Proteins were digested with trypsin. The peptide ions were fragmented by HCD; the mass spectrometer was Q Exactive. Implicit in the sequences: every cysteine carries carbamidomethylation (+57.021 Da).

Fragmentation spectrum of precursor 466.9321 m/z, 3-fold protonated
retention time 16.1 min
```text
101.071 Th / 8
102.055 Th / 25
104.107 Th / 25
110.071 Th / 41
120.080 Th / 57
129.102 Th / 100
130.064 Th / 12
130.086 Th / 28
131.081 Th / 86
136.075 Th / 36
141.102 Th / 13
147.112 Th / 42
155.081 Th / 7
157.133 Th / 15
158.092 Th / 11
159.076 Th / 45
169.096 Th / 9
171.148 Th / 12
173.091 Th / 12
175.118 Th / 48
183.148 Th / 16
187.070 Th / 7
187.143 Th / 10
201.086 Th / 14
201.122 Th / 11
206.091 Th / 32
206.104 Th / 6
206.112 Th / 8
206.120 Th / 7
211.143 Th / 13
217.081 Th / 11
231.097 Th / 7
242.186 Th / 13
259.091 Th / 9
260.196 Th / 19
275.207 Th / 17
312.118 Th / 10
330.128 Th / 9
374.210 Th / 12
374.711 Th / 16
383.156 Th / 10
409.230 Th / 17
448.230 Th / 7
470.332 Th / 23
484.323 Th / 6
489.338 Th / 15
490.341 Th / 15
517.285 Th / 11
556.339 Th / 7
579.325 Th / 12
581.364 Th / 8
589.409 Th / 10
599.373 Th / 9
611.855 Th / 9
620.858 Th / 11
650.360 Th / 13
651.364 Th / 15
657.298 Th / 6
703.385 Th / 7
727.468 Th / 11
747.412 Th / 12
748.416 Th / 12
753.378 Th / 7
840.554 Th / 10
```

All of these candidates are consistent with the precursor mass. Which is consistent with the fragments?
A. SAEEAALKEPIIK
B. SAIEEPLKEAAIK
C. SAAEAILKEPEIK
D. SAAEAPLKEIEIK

Choice A (SAEEAALKEPIIK).

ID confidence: very high, 99%
Peak assignments: 129.102 = y1-H2O+, 131.081 = a2+, 159.076 = b2+, 147.112 = y1+, 130.086 = y1-NH3+, 102.055 = imm E, 470.332 = y4+, 260.196 = y2+, 242.186 = y2-H2O+, 727.468 = y6+, 620.858 = y11++, 840.554 = y7+, 187.143 = y3++, 312.118 = int AEE-H2O, 599.373 = y5+, 611.855 = y11-H2O++, 330.128 = int AEE, 581.364 = y5-H2O+, 556.339 = y10++